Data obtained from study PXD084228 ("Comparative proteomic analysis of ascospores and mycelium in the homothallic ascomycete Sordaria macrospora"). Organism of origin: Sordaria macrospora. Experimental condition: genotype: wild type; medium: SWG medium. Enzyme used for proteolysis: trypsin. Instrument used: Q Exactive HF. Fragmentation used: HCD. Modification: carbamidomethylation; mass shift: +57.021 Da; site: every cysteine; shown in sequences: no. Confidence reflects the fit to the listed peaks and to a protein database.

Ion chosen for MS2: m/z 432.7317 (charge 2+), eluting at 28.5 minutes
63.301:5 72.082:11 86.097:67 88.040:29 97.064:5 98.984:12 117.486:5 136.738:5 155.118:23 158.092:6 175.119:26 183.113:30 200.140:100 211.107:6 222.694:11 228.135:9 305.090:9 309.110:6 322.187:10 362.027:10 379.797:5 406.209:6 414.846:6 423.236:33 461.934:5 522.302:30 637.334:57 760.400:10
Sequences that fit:
1. NLDVTFR (almost certain)
Mods: none
Chemical formula: C38H61N11O12
Calculated monoisotopic mass: 863.4501 Da
Precursor error: -1.5 ppm
Matched intensity: 73%
Cleavages seen: 5 of 6
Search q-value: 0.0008
Protein: ABC transporter domain-containing protein (SMACR_02792, A0A8S8ZVH1)
Measured neutral mass: 863.449 Da
Order taken from the database: N1-L2
Marked peaks:
ion	m/z
immonium V	72.082
immonium L/I	86.097
immonium D	88.040
y1-17	158.092
y1	175.119
a2	200.140
b2-17	211.107
b2	228.135
y2	322.187
y3-17	406.209
y3	423.236
y4	522.302
y5	637.334